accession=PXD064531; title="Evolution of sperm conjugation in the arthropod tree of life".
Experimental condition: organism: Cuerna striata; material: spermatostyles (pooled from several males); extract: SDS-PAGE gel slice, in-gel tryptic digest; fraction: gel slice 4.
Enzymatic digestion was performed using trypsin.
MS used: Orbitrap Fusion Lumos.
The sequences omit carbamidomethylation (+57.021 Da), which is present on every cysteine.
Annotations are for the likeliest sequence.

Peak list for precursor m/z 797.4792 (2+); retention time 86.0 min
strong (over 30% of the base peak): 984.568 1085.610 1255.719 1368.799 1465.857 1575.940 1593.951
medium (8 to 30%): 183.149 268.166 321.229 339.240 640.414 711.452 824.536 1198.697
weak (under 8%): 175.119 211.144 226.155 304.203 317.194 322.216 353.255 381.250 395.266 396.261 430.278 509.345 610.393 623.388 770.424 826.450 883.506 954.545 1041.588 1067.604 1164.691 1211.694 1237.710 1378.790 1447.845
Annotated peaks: y12 1255.719, y10 1085.610, precursor 1593.951, y14 1465.857, y13 1368.799, y9 984.568, y7 711.452, y6 640.414, y11 1198.697, y8 824.536, b3-18 321.229, internal PI-28 183.149, internal PIG 268.166, b3 339.240, b5 509.345, b2 226.155, y1 175.119, internal PI 211.144, b9 954.545, internal PIGL 381.250, y14-18 1447.845, b4 396.261, b11 1164.691, y6-17 623.388, b3-17 322.216, y12-18 1237.710, y10-18 1067.604, b8 883.506, b7 770.424, b6 610.393, y4 430.278, y3 317.194, internal IAPI 395.266
Possible identities:
1. KPIGLTCIAPILAAR (99%)
Molecular formula: C72H128N20O18S | Mass error: +0.1 ppm | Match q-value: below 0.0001 | From protein: DJ-1/PfpI domain-containing protein (g.25156, A0A1B6FG62) | Protein positions: 54-68 | Neutral mass: 1592.944 Da | Order taken from the database: P10-I11